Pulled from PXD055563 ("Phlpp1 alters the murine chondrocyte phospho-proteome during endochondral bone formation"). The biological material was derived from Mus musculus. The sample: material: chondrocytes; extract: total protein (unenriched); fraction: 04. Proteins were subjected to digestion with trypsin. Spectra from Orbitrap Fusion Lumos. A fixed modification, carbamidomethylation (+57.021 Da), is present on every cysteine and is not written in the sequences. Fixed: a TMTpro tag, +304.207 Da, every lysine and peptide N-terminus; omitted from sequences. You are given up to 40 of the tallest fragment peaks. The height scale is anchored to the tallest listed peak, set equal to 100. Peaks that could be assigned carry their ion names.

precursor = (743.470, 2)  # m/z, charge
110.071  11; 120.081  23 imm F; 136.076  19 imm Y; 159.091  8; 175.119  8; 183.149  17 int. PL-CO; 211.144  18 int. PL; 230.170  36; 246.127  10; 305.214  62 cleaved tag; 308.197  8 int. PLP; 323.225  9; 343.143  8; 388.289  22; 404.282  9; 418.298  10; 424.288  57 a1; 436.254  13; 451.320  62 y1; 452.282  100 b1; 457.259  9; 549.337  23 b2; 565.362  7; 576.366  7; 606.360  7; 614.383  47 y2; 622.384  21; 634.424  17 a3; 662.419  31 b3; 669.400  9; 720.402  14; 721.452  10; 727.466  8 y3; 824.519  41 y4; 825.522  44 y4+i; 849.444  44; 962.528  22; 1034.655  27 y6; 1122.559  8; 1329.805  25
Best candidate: FPLPIYK (very strong)
PTMs: only the fixed ones; Bond coverage: 6 of 6; Species: Mus musculus